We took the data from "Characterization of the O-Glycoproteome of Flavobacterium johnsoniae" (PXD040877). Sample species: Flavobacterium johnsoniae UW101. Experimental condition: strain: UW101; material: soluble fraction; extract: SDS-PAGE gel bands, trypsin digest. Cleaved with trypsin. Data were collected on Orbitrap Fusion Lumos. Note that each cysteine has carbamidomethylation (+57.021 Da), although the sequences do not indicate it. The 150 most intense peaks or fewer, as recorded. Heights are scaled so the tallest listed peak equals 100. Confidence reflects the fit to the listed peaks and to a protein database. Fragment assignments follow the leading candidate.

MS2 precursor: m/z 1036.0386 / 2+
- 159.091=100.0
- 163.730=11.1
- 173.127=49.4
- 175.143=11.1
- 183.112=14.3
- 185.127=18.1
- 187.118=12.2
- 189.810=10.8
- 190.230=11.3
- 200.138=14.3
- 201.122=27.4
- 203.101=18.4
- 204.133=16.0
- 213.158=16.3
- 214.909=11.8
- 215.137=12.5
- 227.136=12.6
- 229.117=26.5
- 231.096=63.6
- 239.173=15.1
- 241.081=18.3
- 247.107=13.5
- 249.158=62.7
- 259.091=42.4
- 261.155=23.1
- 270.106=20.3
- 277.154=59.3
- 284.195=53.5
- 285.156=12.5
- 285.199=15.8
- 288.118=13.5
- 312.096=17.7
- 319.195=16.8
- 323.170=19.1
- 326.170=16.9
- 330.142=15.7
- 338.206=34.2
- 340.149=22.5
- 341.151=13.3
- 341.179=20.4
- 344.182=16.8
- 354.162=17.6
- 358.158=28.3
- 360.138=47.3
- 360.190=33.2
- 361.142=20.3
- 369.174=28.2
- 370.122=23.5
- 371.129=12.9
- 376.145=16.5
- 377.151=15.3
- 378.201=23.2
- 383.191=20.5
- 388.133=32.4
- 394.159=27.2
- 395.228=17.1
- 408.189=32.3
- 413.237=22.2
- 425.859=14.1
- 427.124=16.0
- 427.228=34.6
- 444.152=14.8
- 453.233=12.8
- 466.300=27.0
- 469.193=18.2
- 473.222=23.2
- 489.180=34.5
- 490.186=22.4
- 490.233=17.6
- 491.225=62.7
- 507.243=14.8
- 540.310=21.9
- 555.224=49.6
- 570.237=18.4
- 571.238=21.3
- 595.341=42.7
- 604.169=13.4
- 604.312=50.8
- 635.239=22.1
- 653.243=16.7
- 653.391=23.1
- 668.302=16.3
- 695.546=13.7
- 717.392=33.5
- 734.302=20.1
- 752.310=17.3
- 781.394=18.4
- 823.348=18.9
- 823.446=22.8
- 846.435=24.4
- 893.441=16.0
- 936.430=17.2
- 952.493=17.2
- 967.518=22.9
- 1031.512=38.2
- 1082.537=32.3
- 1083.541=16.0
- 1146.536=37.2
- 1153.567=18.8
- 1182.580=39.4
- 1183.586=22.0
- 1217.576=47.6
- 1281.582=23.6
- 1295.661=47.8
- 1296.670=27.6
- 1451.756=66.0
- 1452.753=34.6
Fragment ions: no ion series assigned
Best candidate: unidentified